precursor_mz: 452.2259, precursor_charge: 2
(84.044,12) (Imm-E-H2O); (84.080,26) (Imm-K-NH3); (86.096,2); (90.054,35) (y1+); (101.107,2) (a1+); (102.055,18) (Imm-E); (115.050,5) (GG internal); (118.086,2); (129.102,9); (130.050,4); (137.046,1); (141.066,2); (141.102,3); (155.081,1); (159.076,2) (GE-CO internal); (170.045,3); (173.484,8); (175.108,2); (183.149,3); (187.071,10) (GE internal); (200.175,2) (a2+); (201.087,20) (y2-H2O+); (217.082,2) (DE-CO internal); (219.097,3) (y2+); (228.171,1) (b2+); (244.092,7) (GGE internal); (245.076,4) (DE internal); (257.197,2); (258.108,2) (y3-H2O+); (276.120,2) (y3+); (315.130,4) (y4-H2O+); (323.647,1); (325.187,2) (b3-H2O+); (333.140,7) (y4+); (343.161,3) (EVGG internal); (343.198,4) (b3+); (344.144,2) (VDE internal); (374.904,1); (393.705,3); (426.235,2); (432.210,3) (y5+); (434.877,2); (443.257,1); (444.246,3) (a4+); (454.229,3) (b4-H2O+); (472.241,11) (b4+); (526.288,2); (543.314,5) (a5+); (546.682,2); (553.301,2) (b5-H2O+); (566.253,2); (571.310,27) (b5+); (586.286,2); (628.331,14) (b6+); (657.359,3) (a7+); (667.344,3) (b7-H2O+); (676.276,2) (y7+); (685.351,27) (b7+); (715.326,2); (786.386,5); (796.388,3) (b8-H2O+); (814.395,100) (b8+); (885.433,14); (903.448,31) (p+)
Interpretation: KVDEVGGEA [0.99]
Formula: C37H62N10O16 | Theoretical neutral mass: 902.4345 Da | Precursor mass error: +3.0 ppm | Bonds covered: 7 of 8 | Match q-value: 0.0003 | Neutral mass: 902.437 Da

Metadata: The sample originates from Homo sapiens. The sample: run type: fraction series; strain: SK-N-MC expressing HLA-A*02:01; material: cells; health: Ewing sarcoma; treatment: untreated; extract: HLA class I peptides (bb7.2 immunoprecipitation); fraction: 7. No protease was used to prepare these peptides. Data acquired on Orbitrap Fusion.